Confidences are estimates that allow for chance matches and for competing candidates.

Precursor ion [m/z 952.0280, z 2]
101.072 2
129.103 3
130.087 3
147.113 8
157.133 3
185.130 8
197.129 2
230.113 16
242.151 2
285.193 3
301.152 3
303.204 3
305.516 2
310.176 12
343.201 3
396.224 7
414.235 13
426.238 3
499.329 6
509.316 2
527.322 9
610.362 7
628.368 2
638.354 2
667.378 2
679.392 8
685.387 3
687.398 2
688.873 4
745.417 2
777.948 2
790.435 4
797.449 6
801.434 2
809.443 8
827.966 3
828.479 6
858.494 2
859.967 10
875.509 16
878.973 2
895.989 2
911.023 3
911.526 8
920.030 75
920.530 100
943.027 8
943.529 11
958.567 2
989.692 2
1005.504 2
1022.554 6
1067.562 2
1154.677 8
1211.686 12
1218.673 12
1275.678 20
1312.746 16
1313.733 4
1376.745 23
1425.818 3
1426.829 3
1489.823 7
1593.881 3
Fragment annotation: 101.072 Imm-Q, 129.103 y1-18, 130.087 y1-17, 147.113 y1, 157.133 a2, 185.130 b2, 197.129 int(PV), 230.113 int(TQ), 242.151 int(QL), 301.152 int(ATQ), 310.176 y2, 343.201 int(TQL), 396.224 b4-18, 414.235 b4, 509.316 b5-18, 527.322 b5, 610.362 b6-18, 628.368 b6, 638.354 y11^2, 667.378 b7-18, 679.392 y5, 685.387 b7, 688.873 y12^2, 745.417 y13^2, 797.449 b15^2, 809.443 y14^2, 827.966 y15-64^2, 858.494 y7-17, 859.967 y15^2, 875.509 y7, 878.973 b16^2, 920.030 precursor-64^2, 920.530 precursor-64^2 iso1, 943.027 precursor-18^2, 943.529 precursor-17^2, 1005.504 y8-17, 1022.554 y8, 1154.677 y10-64, 1211.686 y11-64, 1218.673 y10, 1275.678 y11, 1312.746 y12-64, 1376.745 y12, 1425.818 y13-64, 1426.829 y13-64 iso1, 1489.823 y13, 1593.881 b15
What it could be:
- LATQLTGPVM(ox)PVRNVYK (prob. 99%)
Elemental formula: C85H143N23O24S
Intensity explained: 89%
Source protein: Large ribosomal subunit protein eL13 (RPL13, P26373)
Location: 146-162
Species: Homo sapiens
Residues whose order the peaks leave open: L1-A2, P8-V9, P11-V12, R13-V15

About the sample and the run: Derived from Homo sapiens. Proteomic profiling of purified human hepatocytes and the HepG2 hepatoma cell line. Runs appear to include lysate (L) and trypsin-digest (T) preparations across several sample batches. Experimental condition: method: Q Exactive, LC-MS/MS. The digesting enzyme was trypsin. Ions fragmented via HCD.